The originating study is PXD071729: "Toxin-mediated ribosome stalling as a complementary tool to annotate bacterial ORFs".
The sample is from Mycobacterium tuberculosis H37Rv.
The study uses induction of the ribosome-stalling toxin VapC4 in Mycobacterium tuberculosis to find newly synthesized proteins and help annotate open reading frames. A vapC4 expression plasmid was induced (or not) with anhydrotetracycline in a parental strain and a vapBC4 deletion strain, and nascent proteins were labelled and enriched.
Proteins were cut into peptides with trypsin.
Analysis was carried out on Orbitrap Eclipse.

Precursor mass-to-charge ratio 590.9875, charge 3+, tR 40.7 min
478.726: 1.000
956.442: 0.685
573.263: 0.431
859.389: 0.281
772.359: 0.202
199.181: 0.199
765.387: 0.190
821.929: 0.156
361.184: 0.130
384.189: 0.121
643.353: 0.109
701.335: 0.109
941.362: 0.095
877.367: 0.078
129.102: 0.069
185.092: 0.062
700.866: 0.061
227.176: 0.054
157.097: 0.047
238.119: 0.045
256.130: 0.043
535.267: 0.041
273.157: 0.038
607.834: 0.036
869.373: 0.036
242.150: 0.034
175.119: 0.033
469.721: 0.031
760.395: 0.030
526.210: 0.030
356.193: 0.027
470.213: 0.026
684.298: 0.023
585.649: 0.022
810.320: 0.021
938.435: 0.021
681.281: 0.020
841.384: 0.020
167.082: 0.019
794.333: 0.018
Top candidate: KLEDAGAVARPASVSSGR
Probability correct: 90%
Monoisotopic mass: 1769.9384 Da; Precursor mass error: +1.3 ppm; Explained intensity: 13%; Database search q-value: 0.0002; Protein match: HTH-type transcriptional repressor Rv2887 (Rv2887, P9WME9); Species: Mycobacterium tuberculosis; Observed mass: 1769.941 Da; Residues the ladder does not order: G6-R10, P11-G17
Assigned peaks:
- y16++, 765.387
- y17++, 821.929
- y14++, 643.353
- y15++, 700.866
- y13++, 607.834
- y1, 175.119
- y8, 760.395
Looks chimeric with: ILPSAQPDGER/2 at m/z 591.81, with b2 227.176, y3 361.184, y5 573.263, y7 772.359, y8 859.389, y9 956.442